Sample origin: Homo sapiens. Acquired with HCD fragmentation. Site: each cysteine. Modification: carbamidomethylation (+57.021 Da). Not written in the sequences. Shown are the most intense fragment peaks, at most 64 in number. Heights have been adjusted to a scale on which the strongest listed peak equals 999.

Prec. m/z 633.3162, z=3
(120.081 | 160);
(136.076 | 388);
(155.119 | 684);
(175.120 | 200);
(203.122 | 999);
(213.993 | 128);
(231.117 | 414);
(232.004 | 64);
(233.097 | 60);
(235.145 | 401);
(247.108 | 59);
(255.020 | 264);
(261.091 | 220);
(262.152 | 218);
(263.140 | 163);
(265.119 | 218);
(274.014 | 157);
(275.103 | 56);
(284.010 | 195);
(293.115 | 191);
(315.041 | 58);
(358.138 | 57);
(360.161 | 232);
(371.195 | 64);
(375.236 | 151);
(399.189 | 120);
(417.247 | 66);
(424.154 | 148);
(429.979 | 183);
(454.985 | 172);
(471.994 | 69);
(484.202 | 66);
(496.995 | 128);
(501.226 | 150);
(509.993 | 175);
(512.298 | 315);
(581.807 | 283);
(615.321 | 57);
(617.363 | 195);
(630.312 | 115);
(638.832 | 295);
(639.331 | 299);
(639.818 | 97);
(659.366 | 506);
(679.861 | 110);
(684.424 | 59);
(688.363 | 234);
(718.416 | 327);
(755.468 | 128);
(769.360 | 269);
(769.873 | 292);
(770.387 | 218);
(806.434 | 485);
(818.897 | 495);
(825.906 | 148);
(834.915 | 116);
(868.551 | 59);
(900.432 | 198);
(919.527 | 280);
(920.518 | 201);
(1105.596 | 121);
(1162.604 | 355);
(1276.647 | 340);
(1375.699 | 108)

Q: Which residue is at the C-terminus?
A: R, that is, arginine.

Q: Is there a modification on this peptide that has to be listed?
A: No, there is none to report.

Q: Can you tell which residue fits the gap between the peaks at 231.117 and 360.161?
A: The difference is 129.044, which corresponds to glutamate (E), residue mass 129.043.

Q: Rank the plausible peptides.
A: VMEYVNGGELFFHLSR
Assignment confidence: 99%

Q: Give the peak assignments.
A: 120.081 is Imm-F, 136.076 is Imm-Y, 175.120 is y1, 203.122 is a2, 231.117 is b2, 233.097 is int. ME-CO, 235.145 is int. YV-CO, 261.091 is int. ME, 262.152 is y2, 263.140 is int. YV, 265.119 is int. EY-CO, 275.103 is int. EY-H2O, 293.115 is int. EY, 358.138 is int. NGGE, 360.161 is b3, 375.236 is y3, 424.154 is int. MEY, 512.298 is y4, 581.807 is y10 2+, 630.312 is y11-NH3 2+, 638.832 is y11 2+, 639.331 is y11 2+ 13C, 659.366 is y5, 688.363 is y12 2+, 806.434 is y6, 818.897 is b14 2+, 825.906 is y14-NH3 2+, 919.527 is y7, 1105.596 is y9, 1162.604 is y10, 1276.647 is y11

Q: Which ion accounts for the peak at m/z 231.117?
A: The ion b2 accounts for m/z 231.117: the first 2 residues (VM), charge 1+.

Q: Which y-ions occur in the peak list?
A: y1, y2, y3, y4, y5, y6, y7, y9, y10, y11 and y12.

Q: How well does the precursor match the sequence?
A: Theory gives m/z 633.3137; the error is then +4.0 ppm.

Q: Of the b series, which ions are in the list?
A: b2, b3 and b14.